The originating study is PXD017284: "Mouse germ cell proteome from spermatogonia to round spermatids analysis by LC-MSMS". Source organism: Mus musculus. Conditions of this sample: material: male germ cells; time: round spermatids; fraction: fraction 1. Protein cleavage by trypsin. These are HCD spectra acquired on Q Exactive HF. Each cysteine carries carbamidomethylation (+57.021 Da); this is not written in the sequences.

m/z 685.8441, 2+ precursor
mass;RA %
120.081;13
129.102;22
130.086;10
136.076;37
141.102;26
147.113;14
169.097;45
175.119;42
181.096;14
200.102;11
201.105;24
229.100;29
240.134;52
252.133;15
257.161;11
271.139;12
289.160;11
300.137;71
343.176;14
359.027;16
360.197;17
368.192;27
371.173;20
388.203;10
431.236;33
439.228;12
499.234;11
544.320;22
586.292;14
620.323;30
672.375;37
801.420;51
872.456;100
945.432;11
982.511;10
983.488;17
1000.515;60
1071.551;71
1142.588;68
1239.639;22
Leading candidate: MPAAQAEQLAANR
Probability: 99%
Alternative assignments: none found
PTMs: none
Theoretical neutral mass: 1369.6772 Da
Error: -2.6 ppm
Fragment assignments: 141.102: int PA-28, 169.097: int PA, 175.119: y1, 200.102: int AQ, 201.105: a2, 229.100: b2, 240.134: int PAA, 271.139: int AAQ, 289.160: y2, 300.137: b3, 343.176: a4, 360.197: y3, 368.192: int PAAQ, 371.173: b4, 431.236: y4, 439.228: int PAAQA, 499.234: b5, 544.320: y5, 620.323: y12^2, 672.375: y6, 801.420: y7, 872.456: y8, 982.511: y9-18, 983.488: y9-17, 1000.515: y9, 1071.551: y10, 1142.588: y11, 1239.639: y12